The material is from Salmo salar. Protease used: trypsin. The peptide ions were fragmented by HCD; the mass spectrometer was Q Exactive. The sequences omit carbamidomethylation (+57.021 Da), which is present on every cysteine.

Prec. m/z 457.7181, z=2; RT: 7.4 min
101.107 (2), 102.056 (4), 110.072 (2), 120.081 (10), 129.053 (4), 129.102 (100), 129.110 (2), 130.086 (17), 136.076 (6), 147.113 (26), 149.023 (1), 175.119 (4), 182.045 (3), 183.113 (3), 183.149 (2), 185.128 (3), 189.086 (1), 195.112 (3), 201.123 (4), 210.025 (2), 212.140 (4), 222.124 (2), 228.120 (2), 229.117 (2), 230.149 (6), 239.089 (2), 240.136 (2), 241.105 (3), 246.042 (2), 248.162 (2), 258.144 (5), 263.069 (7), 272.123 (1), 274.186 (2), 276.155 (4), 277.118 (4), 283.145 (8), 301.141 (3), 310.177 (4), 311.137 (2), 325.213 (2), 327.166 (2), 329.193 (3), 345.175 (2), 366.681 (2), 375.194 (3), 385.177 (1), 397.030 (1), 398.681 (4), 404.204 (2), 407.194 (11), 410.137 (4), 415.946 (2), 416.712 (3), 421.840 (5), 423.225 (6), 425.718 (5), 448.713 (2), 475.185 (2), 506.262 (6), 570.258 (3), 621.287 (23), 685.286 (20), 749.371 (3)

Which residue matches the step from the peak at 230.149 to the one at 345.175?
The two peaks differ by 115.026; this matches aspartate (D), residue mass 115.027.

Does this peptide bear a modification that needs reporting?
Yes - oxidation on M4.

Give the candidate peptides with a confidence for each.
TKDM[Oxidation]FEK
Certainty: very high
Not ruled out: none

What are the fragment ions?
101.107: K immonium
102.056: E immonium
120.081: F immonium
129.102: y(1)-H2O+
130.086: y(1)-NH3+
147.113: y(1)+
212.140: b(2)-H2O+
230.149: b(2)+
258.144: y(2)-H2O+
276.155: y(2)+
277.118: y(4)-NH3++
311.137: b(5)-H2O++
327.166: b(3)-H2O+
345.175: b(3)+
375.194: y(6)-CH4SO++
398.681: y(6)-NH3++
407.194: y(6)++
410.137: int DM[Oxidation]F
423.225: y(3)+
425.718: prec-CH4SO++
448.713: prec-H2O++
475.185: b(4)-NH3+
506.262: y(4)-CH4SO+
570.258: y(4)+
621.287: y(5)-CH4SO+
685.286: y(5)+

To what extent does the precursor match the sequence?
m/z (calc) = 457.7180; error = +0.1 ppm.

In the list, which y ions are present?
y1, y2, y3, y4, y5 and y6.